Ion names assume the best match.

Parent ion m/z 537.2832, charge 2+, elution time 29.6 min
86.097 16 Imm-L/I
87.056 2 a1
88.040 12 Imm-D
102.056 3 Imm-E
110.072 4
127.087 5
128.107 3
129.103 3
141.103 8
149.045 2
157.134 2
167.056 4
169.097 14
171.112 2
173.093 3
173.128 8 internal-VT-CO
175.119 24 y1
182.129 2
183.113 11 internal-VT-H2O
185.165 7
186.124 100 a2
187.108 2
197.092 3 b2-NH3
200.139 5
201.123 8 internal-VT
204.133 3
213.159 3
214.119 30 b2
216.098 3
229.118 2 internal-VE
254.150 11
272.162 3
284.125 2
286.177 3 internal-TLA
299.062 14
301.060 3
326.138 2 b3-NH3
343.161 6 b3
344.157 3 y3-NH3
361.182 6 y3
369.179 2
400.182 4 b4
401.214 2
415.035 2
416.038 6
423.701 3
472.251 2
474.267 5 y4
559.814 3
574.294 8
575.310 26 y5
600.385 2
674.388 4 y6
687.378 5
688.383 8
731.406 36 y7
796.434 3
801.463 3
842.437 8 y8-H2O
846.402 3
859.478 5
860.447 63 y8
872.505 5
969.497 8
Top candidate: NVEGVTLADR (very strong, 99%)
Modifications: none
Molecular formula: C44H76N14O17
Theoretical neutral mass: 1072.5513 Da
Matched intensity: 69%
Protein: ABC transporter, substrate-binding protein (FRAAL1556, Q0RQG3)
Residues: 186-195
Neutral mass: 1072.552 Da
Residues whose order the peaks leave open: N1-V2, A8-D9

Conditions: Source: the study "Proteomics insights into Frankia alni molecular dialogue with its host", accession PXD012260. The biological source of the sample is Frankia alni ACN14a. Sample conditions: strain: ACN14a. Digested with trypsin. The peptides were measured on Q Exactive.